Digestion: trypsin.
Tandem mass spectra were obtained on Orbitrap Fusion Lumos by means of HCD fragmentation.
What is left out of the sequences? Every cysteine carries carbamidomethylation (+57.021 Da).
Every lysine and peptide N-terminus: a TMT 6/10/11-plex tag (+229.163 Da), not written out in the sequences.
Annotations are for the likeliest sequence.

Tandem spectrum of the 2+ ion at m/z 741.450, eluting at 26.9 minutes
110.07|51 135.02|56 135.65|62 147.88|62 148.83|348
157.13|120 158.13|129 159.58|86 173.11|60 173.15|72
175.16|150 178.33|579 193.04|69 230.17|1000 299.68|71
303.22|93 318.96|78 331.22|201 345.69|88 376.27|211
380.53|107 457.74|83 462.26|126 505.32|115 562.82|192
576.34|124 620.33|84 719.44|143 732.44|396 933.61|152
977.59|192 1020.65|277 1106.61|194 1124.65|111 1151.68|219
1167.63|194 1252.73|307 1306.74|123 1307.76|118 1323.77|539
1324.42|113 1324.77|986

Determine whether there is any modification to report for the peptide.
No, none to report.

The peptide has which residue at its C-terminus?
Lysine (K).

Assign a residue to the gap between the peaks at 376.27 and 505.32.
The separation is 129.05, consistent with glutamate (E) at residue mass 129.04.

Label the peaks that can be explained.
230.17 -> whole tag | 303.22 -> a1 | 331.22 -> b1 | 376.27 -> y1 | 462.26 -> b2 | 505.32 -> y2 | 576.34 -> y6++ | 620.33 -> b4 | 732.44 -> precursor-H2O++ | 933.61 -> y4 | 977.59 -> b5 | 1020.65 -> y5 | 1106.61 -> b6 | 1151.68 -> y6

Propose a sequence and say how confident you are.
TMSAKEK - 0.99